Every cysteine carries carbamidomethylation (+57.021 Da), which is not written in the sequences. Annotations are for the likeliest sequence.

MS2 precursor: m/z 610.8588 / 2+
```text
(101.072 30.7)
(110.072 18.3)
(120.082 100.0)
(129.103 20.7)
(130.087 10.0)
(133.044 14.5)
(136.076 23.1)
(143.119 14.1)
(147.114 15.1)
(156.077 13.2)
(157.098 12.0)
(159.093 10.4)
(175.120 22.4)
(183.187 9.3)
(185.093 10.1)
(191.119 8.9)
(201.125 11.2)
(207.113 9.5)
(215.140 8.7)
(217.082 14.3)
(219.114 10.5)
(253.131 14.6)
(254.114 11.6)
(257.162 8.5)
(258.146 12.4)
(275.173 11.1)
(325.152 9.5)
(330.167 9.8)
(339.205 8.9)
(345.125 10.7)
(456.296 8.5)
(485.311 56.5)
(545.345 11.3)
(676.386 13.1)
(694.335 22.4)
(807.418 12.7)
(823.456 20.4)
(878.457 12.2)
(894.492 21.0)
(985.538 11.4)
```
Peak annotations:
imm Q	101.072
imm F	120.082
y1-18	129.103
y1-17	130.087
y1	147.114
a2	207.113
y2-18	257.162
y2-17	258.146
y2	275.173
internal-PLQ	339.205
y4	485.311
Proposed sequence: FSQFLIPLQK
Certainty: probable
Mods: none
Molecular formula: C60H93N13O14
Matched intensity: 42%
Backbone bonds with an ion: 3 of 9
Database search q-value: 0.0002
Source protein: Delta 8-(E)-sphingolipid desaturase (SLD1, Q5AEK8)
Protein positions: 376-385
Species: Candida albicans

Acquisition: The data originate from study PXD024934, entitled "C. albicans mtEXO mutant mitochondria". Sample species: Candida albicans. Sample details: material: isolated mitochondria; extract: FASP trypsin digest. The digest was prepared with trypsin. Peptides were fragmented with HCD and the spectra were recorded on LTQ Orbitrap Elite.